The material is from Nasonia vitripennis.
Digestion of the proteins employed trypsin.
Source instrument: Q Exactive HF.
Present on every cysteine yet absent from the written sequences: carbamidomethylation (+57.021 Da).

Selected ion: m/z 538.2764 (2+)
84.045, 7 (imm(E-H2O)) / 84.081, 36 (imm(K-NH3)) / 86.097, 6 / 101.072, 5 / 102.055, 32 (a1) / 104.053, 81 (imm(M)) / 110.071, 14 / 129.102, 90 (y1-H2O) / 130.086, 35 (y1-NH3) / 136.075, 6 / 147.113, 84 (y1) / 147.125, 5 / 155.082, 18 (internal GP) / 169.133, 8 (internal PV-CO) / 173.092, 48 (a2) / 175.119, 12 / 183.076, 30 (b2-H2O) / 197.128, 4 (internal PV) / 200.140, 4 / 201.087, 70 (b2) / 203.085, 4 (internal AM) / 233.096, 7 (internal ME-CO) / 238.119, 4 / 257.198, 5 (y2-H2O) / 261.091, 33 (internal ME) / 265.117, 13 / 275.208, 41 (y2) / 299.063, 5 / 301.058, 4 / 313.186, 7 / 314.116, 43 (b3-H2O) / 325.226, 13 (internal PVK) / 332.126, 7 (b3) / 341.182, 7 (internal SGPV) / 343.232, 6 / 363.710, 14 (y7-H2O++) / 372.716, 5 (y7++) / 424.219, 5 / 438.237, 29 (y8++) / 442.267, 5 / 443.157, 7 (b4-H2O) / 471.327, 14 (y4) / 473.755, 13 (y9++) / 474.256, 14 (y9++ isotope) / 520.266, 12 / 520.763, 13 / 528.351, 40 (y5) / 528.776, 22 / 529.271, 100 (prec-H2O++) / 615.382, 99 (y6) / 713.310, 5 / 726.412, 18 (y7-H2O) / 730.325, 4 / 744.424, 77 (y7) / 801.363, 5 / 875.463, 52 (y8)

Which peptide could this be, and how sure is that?
1) EAMESGPVKK [99%]

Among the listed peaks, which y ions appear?
y1, y2, y4, y5, y6, y7, y8 and y9.